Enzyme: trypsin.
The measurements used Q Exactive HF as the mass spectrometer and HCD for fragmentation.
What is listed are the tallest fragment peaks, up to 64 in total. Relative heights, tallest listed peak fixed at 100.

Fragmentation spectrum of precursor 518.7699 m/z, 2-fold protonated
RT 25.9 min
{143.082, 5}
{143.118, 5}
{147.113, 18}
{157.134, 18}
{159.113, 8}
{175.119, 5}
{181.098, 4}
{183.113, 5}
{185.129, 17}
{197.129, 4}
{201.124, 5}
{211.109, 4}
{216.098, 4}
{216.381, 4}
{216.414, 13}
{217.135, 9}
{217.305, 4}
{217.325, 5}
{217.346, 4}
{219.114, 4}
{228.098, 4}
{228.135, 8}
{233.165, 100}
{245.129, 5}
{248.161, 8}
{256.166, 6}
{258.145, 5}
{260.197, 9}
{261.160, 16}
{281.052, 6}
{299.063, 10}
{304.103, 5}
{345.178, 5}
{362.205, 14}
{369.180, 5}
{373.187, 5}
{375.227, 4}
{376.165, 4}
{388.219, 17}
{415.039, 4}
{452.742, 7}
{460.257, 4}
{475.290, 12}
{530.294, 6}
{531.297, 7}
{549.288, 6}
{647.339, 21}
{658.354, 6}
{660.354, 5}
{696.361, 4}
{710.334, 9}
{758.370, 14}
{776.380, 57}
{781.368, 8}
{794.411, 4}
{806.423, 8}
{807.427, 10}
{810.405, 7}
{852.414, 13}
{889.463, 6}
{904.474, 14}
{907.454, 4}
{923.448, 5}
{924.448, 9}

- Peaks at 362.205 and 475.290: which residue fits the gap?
  The spacing of 113.085 matches leucine or isoleucine (L/I), whose residue mass is 113.084.

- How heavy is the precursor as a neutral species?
  1035.525 Da. Working: subtract the proton mass 1.00728 from the m/z, then multiply by 2.

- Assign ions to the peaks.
  147.113: y1 +K
248.161: y2 +T
362.205: y3 +N
475.290: y4 +I
647.339: y6 +GD
776.380: y7 +E
889.463: y8 +I
261.160: b2 +FI
345.178: y3-NH3
758.370: y7-H2O
233.165: a2
216.098: int. NT
228.135: int. IN

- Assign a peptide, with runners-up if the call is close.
  * FIEGDINTK (99%)

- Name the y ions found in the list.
  y1, y2, y3, y4, y6, y7 and y8.

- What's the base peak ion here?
  m/z 233.165: a2, the first 2 residues (FI), charge 1+, minus CO.

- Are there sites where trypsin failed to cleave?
  None were missed.